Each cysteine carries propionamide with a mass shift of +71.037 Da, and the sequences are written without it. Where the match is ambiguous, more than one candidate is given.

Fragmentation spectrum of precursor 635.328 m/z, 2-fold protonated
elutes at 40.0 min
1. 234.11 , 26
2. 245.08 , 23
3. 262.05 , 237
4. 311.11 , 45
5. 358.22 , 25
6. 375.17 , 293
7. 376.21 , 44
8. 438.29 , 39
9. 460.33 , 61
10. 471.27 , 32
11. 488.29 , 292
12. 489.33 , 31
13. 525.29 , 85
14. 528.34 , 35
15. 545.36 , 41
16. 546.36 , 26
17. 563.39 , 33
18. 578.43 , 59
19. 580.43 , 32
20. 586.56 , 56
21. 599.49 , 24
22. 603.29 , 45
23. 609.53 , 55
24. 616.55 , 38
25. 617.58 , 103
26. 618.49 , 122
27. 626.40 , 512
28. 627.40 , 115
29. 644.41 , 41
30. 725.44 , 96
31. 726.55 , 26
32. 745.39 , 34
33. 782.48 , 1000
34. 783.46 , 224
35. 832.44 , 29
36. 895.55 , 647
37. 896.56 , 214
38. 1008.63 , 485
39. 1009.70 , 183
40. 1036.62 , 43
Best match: NM(+15.99)IIGVTSGFSK
ID confidence: 99%
Alternatives: none in contention
Chemical formula: C55H92N14O18S; Intensity explained: 78%; Bond coverage: 9 of 11; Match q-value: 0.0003; Observed mass: 1268.641 Da; Stretches of unproven order: G9-F10, S11-K12
Assignments:
438.29  y4
525.29  y5 +S
725.44  y7 +VT
782.48  y8 +G
895.55  y9 +I
1008.63  y10 +I
578.43  y11^2 +M(+15.99)
262.05  b2 +NM(+15.99)
375.17  b3 +I
488.29  b4 +I
545.36  b5 +G
644.41  b6 +V
745.39  b7 +T
832.44  b8 +S
1036.62  b10 +GF
245.08  b2-NH3
358.22  b3-NH3
471.27  b4-NH3
528.34  b5-NH3
460.33  a4
376.21  b3+i
489.33  b4+i
726.55  y7+i
783.46  y8+i
896.56  y9+i
1009.70  y10+i

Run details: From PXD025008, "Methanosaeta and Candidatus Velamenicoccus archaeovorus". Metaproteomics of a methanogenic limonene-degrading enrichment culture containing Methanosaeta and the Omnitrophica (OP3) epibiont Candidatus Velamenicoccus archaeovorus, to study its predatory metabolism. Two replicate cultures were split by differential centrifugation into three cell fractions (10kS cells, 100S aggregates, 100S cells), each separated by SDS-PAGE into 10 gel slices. Experimental condition: run type: fraction series; organism: Methanosaeta and Candidatus Velamenicoccus archaeovorus (enrichment culture); material: cells; medium: methanogenic medium with limonene as carbon source; fraction: gel slice 10. Protease used: trypsin. Spectra were acquired by CID fragmentation; the instrument was LTQ Orbitrap Velos. Fragments were measured at unit resolution, so match them within 0.5 m/z.